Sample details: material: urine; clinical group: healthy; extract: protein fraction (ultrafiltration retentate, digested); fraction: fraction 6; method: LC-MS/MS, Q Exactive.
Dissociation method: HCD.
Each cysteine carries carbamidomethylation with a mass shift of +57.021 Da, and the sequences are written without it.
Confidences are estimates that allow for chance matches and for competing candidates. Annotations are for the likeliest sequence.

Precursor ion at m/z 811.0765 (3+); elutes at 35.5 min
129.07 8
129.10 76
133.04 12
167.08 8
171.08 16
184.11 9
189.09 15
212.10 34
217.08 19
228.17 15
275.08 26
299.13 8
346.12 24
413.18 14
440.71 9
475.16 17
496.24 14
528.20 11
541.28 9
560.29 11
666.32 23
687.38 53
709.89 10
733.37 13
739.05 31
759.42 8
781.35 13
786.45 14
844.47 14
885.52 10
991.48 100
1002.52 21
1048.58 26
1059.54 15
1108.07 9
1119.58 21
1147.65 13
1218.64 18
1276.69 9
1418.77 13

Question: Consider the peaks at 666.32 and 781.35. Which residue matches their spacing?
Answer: A gap of 115.03 fits aspartate (D), residue mass 115.03.

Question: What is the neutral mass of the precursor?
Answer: Neutral mass = 3 × (m/z − 1.00728) = 2430.208 Da.

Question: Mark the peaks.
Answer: 666.32 = y5, 781.35 = y6 +D, 991.48 = y8 +PI, 496.24 = y8 2+, 1119.58 = y9 +K, 560.29 = y9 2+, 1218.64 = y10 +V, 1418.77 = y12 +TV, 709.89 = y12 2+, 759.42 = y13 2+ +V, 844.47 = y15 2+ +GL, 1002.52 = y18 2+ +SND, 1059.54 = y19 2+ +N, 1108.07 = y20 2+ +P, 739.05 = y20 3+, 217.08 = b2 +TD, 189.09 = a2, 184.11 = int(PN-CO), 212.10 = int(PN), 228.17 = int(VK), 299.13 = int(PNS), 413.18 = int(PNSN), 528.20 = int(PNSND)

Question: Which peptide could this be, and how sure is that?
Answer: TDPNSNDGLVTVVKPIDFETNR
Assignment confidence: secure, 99%